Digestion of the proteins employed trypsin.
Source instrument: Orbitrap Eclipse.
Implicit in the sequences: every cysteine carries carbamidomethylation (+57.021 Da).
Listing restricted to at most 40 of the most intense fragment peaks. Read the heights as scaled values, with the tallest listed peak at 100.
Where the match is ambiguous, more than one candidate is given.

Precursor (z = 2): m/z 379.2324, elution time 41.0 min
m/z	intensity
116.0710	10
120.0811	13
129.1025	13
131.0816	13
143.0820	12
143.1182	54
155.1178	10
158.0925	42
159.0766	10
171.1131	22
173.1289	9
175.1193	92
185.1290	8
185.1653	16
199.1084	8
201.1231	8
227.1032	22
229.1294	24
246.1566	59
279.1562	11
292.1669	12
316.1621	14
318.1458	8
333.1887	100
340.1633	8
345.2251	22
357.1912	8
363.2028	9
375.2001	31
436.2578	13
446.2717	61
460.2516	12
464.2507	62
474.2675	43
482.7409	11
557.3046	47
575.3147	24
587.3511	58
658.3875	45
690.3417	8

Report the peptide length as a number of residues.
The peptide is 7 residues long.

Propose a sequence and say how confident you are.
1) VALVEAR (0.99)

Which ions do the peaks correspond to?
175.12 y1+ | 246.16 y2+ | 375.20 y3+ | 474.27 y4+ | 587.35 y5+ | 658.39 y6+ | 171.11 b2+ | 158.09 y1-NH3+ | 229.13 y2-NH3+ | 357.19 y3-H2O+ | 143.12 a2+ | 185.13 internal-AL

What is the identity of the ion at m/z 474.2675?
Identity of m/z 474.2675: y4+ - the last 4 residues (VEAR), charge 1+.

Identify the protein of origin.
Glycerol-3-phosphate dehydrogenase 2 (glpD2, P9WN79), residues 61 to 67.

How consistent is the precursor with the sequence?
Using the theoretical m/z of 379.2320, one obtains an error of +1.1 ppm.